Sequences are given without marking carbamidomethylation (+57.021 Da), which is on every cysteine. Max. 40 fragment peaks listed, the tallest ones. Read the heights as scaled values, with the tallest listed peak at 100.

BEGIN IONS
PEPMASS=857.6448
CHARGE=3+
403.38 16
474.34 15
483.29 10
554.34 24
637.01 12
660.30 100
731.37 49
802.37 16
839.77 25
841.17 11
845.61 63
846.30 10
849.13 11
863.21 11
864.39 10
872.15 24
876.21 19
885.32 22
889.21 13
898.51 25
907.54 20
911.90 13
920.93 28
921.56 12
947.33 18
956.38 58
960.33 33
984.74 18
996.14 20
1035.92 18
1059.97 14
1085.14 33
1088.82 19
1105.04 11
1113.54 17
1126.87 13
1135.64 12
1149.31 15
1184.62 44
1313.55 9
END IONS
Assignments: y5 403.38 | y6 +A 474.34 | y8 +GE 660.30 | y9 +A 731.37 | y10 +A 802.37 | y19^2 845.61 | y21^2 +TE 960.33 | y22^2 +A 996.14 | y24^2 +GA 1059.97 | y25^2 +G 1088.82 | b18^2 885.32 | b19^2 +A 920.93 | b20^2 +A 956.38 | b21^2 +G 984.74 | b23^2 +EA 1085.14 | b24^2 +G 1113.54 | b25^2 +A 1149.31 | b26^2 +A 1184.62 | b6-98 483.29 | b7-98 554.34 | b20-98^2 907.54 | b23-98^2 1035.92 | b26-98^2 1135.64 | b20-18^2 or y22-98^2 947.33
Peptide call: S[Phospho]IDGGAATES[Phospho]M[Oxidation]DGGDGGDAAGEAGAAGK
Confidence in the match: tentative
Close rivals: S[Phospho]IDGGAAT[Phospho]ESM[Oxidation]DGGDGGDAAGEAGAAGK [doubtful]; SIDGGAAT[Phospho]ES[Phospho]M[Oxidation]DGGDGGDAAGEAGAAGK [doubtful]
Neutral mass: 2569.913 Da

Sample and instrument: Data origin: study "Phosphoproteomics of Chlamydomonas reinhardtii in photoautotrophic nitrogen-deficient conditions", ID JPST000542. Experimental condition: organism: Chlamydomonas reinhardtii; material: cells; genotype: tar1-1 mutant; medium: photoautotrophic, nitrogen-deficient, air with 5% CO2. Cleavage enzyme: trypsin. Instrument = LTQ Orbitrap. The fragment scans are low resolution (about ±0.5 m/z).